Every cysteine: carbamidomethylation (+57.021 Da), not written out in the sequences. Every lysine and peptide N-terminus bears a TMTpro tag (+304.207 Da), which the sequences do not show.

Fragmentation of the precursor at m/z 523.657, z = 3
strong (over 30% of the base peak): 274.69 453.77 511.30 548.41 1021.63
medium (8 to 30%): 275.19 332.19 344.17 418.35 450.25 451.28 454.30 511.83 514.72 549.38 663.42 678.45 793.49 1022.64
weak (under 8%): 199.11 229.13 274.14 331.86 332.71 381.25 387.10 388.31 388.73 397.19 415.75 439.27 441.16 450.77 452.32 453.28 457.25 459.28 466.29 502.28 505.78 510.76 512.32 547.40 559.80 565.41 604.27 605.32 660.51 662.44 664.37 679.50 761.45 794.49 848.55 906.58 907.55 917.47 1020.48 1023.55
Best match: IFLDLDPK (0.99)
Elemental formula: C62[13C]14H123N11[15N]4O19
Calculated mass: 1567.9471 Da
Explained intensity: 76%
Cleavages seen: 7 of 7
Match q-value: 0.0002
Taxon: Streptomyces formicae
Measured neutral mass: 1567.949 Da
Fragment matches: [(451.28, "y1"), (548.41, "y2"), (274.69, "y2++"), (663.42, "y3"), (332.19, "y3++"), (418.35, "b1"), (565.41, "b2"), (678.45, "b3"), (793.49, "b4"), (397.19, "b4++"), (906.58, "b5"), (453.77, "b5++"), (1021.63, "b6"), (511.30, "b6++"), (547.40, "b2-H2O"), (660.51, "b3-H2O"), (452.32, "y1 13C"), (549.38, "y2 13C"), (664.37, "y3 13C"), (679.50, "b3 13C"), (794.49, "b4 13C"), (907.55, "b5 13C"), (1022.64, "b6 13C")]

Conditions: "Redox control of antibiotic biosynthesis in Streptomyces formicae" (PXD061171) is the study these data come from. Taxon: Streptomyces formicae. The protease here was trypsin. Fragment spectra were generated by CID and measured on Orbitrap Eclipse. Fragment m/z values are accurate only to about 0.5.